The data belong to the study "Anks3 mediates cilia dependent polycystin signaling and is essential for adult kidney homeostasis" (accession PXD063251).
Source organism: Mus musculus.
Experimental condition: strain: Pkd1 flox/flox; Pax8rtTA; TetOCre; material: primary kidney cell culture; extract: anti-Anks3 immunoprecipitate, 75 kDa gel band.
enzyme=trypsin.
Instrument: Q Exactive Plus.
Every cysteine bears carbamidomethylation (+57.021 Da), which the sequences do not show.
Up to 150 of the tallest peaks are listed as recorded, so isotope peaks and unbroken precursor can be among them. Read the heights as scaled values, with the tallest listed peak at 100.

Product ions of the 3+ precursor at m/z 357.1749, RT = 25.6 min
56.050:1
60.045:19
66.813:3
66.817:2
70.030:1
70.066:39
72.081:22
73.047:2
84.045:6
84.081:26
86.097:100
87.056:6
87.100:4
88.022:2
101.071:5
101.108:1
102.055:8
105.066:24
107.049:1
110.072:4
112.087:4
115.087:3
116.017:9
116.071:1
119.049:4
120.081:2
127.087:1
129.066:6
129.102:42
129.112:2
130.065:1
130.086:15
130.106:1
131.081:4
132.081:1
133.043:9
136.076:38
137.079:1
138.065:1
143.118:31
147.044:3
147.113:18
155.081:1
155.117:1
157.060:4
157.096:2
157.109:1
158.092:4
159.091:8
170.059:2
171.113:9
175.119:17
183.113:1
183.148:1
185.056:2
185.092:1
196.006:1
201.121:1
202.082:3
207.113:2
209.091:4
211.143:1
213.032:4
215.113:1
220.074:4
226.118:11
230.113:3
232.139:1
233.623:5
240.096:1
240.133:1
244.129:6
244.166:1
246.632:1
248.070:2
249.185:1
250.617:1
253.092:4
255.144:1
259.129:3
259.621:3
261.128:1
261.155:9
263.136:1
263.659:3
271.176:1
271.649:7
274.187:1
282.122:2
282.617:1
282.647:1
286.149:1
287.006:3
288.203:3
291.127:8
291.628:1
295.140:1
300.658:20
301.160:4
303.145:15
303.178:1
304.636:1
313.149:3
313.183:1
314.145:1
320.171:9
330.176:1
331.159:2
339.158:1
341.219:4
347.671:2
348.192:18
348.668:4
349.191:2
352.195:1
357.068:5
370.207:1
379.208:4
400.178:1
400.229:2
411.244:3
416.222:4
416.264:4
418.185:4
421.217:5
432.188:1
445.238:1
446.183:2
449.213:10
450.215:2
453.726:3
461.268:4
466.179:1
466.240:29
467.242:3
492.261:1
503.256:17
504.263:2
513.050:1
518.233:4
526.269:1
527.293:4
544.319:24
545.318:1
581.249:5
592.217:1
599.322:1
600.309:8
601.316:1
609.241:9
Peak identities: 147.113 (y1); 261.155 (y2); 131.081 (y2++); 461.268 (y4); 453.726 (y7++); 320.171 (b2); 449.213 (b3); 609.241 (b4); 129.102 (y1-H2O); 130.086 (y1-NH3); 244.129 (y2-NH3); 330.176 (y3-H2O); 331.159 (y3-NH3); 303.145 (b2-NH3); 432.188 (b3-NH3); 592.217 (b4-NH3); 421.217 (a3); 581.249 (a4); 446.183 (internal REC); 60.045 (imm. S); 84.045 (imm. E-H2O); 84.081 (imm. K-NH3); 86.097 (imm. L/I); 87.056 (imm. N); 101.108 (imm. K); 102.055 (imm. E); 112.087 (imm. R-NH3); 129.112 (imm. R); 133.043 (imm. C(cam)); 136.076 (imm. Y); 87.100 (imm. L/I isotope); 137.079 (imm. Y isotope); 450.215 (b3 isotope)
Top hit: YRECLSNK (0.99)
Modified residues: only the fixed ones | Molecular formula: C44H72N14O15S | Calculated mass: 1068.5022 Da | Precursor mass error: +0.6 ppm | Cleavages seen: 6 of 7 | Taxon: Mus musculus | Neutral mass: 1068.503 Da